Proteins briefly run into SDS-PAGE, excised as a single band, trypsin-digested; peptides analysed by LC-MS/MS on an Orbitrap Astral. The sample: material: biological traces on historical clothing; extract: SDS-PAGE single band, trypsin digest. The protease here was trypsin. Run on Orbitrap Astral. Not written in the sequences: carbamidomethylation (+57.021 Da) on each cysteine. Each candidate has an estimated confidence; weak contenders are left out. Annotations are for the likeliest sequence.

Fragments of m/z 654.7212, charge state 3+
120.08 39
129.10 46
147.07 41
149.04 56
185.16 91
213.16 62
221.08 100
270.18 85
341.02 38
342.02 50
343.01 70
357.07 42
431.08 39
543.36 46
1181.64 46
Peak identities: 543.36: y5, 1181.64: y12, 213.16: b2, 270.18: b3, 185.16: a2
Proposed sequence: LVGLVSVLGSGNSHVAILAR 0.60